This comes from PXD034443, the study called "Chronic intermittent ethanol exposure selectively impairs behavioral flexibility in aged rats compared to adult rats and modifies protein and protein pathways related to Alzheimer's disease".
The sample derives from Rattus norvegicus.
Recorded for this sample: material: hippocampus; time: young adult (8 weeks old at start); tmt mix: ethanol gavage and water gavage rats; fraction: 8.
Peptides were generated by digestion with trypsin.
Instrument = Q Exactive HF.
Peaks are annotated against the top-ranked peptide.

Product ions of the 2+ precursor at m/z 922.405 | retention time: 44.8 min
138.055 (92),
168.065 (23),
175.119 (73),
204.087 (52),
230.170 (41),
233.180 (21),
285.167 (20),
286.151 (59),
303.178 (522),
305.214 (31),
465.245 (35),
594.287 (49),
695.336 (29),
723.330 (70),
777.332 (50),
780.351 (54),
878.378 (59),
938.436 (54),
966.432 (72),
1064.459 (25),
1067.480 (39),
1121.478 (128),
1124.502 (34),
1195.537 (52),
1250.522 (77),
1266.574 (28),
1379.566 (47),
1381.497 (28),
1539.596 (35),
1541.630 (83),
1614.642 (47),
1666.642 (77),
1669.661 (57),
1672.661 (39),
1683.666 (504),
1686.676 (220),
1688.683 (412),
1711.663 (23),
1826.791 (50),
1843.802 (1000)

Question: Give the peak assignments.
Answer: 175.12 (y1 +R); 303.18 (y2 +Q); 777.33 (y7); 878.38 (y8 +T); 1064.46 (y9 +W); 1121.48 (y10 +G); 1250.52 (y11 +E); 1379.57 (y12 +E); 465.25 (b1 +(tmtpro)-C(cam)); 594.29 (b2 +E); 723.33 (b3 +E); 780.35 (b4 +G); 966.43 (b5 +W); 1067.48 (b6 +T); 1124.50 (b7 +G); 1195.54 (b8 +A); 1266.57 (b9 +A); 1541.63 (b11 +C(cam)D); 285.17 (y2-H2O); 286.15 (y2-NH3); 695.34 (a3); 938.44 (a5); 1843.80 (precursor); 305.21 (intact tag)

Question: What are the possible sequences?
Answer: (tmtpro)-C(cam)EEGWTGAAC(cam)DQR [confident, 99%]

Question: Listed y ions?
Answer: y1, y2, y7, y8, y9, y10, y11 and y12.